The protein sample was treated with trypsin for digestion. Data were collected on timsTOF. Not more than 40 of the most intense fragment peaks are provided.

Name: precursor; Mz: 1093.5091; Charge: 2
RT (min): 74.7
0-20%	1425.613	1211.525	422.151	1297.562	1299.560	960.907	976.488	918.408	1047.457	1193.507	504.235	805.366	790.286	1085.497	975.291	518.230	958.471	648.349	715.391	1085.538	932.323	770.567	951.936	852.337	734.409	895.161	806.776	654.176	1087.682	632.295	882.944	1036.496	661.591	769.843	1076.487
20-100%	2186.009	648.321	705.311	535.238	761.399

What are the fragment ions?
504.24 [y4] | 705.31 [y6] | 918.41 [y8] | 1047.46 [y9] | 1297.56 [y11] | 1425.61 [y12] | 769.84 [y13^2] | 882.94 [y15^2] | 422.15 [b3] | 535.24 [b4] | 648.32 [b5] | 761.40 [b6] | 976.49 [b8] | 1193.51 [y10-17] | 958.47 [b8-18] | 2186.01 [precursor]

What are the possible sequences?
1. EYEILLQSYENVSNEAER	very strong, 99%

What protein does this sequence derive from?
Golgin B1 (GOLGB1, A0AAA9SMB5), residues 1624 to 1641.

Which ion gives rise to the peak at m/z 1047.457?
The peak at m/z 1047.457 is assigned to y9, which represents the last 9 residues (ENVSNEAER), charge 1+.

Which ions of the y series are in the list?
y4, y6, y8, y9, y11, y12, y13 and y15.

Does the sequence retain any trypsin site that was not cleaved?
None present.